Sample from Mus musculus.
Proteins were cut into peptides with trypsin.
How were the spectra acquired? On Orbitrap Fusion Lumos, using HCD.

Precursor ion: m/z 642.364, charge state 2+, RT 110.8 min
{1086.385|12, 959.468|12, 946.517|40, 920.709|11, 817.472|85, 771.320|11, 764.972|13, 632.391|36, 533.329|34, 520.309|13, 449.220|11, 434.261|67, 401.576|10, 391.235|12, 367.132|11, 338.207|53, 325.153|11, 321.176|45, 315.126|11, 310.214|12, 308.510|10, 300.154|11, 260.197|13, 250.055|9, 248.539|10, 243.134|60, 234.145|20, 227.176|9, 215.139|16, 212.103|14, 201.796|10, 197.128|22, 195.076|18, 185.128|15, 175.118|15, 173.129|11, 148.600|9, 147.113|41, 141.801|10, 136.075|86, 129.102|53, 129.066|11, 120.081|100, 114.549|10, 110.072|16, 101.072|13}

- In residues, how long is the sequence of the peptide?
  Number of residues: 12.

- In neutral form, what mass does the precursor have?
  1282.713 Da, calculated as (m/z − 1.00728) × 2.

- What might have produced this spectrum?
  * [Gln->pyro-Glu]-QLLEGQVVLSSK, high, 99%

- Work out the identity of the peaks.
  Q immonium	101.07
y1-H2O	129.10
y1	147.11
a2	197.13
internal LE-CO	215.14
internal LL	227.18
y2	234.15
internal LE	243.13
internal LEG	300.15
a3	310.21
y3	321.18
b3	338.21
y4	434.26
y5	533.33
y6	632.39
y8	817.47
y9	946.52

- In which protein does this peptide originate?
  Small subunit processome component 20 homolog (Utp20, Q5XG71), residues 1595 to 1606.

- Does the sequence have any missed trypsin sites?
  Missed sites: 0.

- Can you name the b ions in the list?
  b3.